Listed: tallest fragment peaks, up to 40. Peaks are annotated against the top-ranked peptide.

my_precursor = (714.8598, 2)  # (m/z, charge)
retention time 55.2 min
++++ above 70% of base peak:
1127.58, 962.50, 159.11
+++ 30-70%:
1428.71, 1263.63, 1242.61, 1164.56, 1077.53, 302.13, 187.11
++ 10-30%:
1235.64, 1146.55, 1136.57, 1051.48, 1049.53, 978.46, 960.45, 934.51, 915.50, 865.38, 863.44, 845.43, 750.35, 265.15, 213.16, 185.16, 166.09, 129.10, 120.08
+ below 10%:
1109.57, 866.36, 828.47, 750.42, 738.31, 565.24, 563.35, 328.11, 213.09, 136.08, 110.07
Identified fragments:
166.09  y1 +F
265.15  y2 +V
563.35  y5 +GKL
828.47  y7 +HQ
915.50  y8 +S
1127.58  y10 +PD
1242.61  y11 +D
187.11  b2 +SV
302.13  b3 +D
738.31  b7
866.36  b8 +Q
1051.48  b10 +GK
1164.56  b11 +L
1263.63  b12 +V
1109.57  y10-H2O
1146.55  b11-H2O
159.11  a2
1136.57  a11
1235.64  a12
1428.71  precursor
185.16  LV-CO internal
213.09  DP internal
213.16  LV internal
328.11  DPD internal
565.24  PDSHQ internal
110.07  imm H
120.08  imm F
Putative peptide: SVDPDSHQGKLVF
Probability correct: 0.99
Other candidates: nothing close
Modifications: none
Molecular formula: C63H97N17O21
Precursor error: +0.4 ppm
Intensity explained: 67%
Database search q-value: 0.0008
Source protein: Glutamine--tRNA ligase (QARS1, P47897)
Position in protein: 750-762
Species: Homo sapiens
Residues whose order the peaks leave open: S1-V2, P4-D5, G9-K10

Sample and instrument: The study covers Homo sapiens and Human immunodeficiency virus 1. Sample conditions: strain: CD4.221-C*12:02; material: B lymphoblastoid cells; treatment: HIV-1 NL4-3 PolV472A infection; genotype: virus Pol V472A mutant; time: 3 days post infection; extract: HLA class I peptides (W6/32 immunoprecipitation); fraction: odd fraction pool. The peptides went into the measurement without being digested by a protease. Recorded on Q Exactive HF.